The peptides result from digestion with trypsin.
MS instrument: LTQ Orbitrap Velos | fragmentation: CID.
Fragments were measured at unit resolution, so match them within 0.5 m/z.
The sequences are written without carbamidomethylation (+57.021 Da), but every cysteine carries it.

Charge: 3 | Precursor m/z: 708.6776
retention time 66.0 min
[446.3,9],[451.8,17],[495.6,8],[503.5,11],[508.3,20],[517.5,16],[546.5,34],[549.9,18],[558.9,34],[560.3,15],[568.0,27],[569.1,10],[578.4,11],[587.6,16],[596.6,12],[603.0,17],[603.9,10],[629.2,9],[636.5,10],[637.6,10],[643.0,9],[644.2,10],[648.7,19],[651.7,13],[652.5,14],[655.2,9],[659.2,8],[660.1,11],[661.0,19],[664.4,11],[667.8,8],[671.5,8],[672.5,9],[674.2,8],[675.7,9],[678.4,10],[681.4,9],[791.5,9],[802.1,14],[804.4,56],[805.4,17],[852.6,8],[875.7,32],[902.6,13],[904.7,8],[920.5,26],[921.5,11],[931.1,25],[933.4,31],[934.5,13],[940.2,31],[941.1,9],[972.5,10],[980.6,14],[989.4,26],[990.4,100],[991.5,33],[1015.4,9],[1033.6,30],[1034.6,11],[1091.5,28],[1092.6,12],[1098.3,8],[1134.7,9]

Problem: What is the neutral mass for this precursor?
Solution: 2123.011 Da = 3 × (m/z − 1.00728).

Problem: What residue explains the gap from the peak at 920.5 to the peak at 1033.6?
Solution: Delta = 113.1; match: leucine or isoleucine (L/I) (residue mass 113.1).

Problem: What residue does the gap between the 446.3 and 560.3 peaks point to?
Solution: The residue matching the gap of 114.0 is asparagine (N), residue mass 114.0.

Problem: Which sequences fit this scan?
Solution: SGTEFRIEITGEDENEAVK, 0.99

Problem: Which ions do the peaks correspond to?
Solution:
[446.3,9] y4,[451.8,17] unknown,[495.6,8] unknown,[503.5,11] unknown,[508.3,20] unknown,[517.5,16] b9²⁺,[546.5,34] y10²⁺,[549.9,18] unknown,[558.9,34] b10-H2O²⁺,[560.3,15] y5,[568.0,27] b10²⁺,[569.1,10] unknown,[578.4,11] unknown,[587.6,16] unknown,[596.6,12] b11²⁺,[603.0,17] y11²⁺,[603.9,10] unknown,[629.2,9] unknown,[636.5,10] unknown,[637.6,10] unknown,[643.0,9] unknown,[644.2,10] unknown,[648.7,19] unknown,[651.7,13] unknown,[652.5,14] unknown,[655.2,9] unknown,[659.2,8] unknown,[660.1,11] unknown,[661.0,19] b12²⁺ or y17³⁺,[664.4,11] unknown,[667.8,8] unknown,[671.5,8] unknown,[672.5,9] unknown,[674.2,8] unknown,[675.7,9] unknown,[678.4,10] b6,[681.4,9] unknown,[791.5,9] unknown,[802.1,14] y14²⁺,[804.4,56] y7,[805.4,17] y7 M+1,[852.6,8] unknown,[875.7,32] y15²⁺,[902.6,13] unknown,[904.7,8] b16²⁺,[920.5,26] b8,[921.5,11] b8 M+1,[931.1,25] b17-H2O²⁺ or y16-H2O²⁺,[933.4,31] y8,[934.5,13] y8 M+1,[940.2,31] y16²⁺ or b17²⁺,[941.1,9] unknown,[972.5,10] unknown,[980.6,14] unknown,[989.4,26] unknown,[990.4,100] y9 or y17²⁺,[991.5,33] unknown,[1015.4,9] unknown,[1033.6,30] b9,[1034.6,11] b9 M+1,[1091.5,28] y10,[1092.6,12] y10 M+1,[1098.3,8] unknown,[1134.7,9] unknown

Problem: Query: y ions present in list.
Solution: y4, y5, y7, y8, y10, y11, y14 and y15.

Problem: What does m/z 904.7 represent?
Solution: The peak at m/z 904.7 is b16²⁺: the first 16 residues (SGTEFRIEITGEDENE), charge 2+.

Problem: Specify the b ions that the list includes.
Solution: b6, b8, b9, b10, b11 and b16.

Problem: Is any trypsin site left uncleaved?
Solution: Yes; the enzyme missed 1, after R6.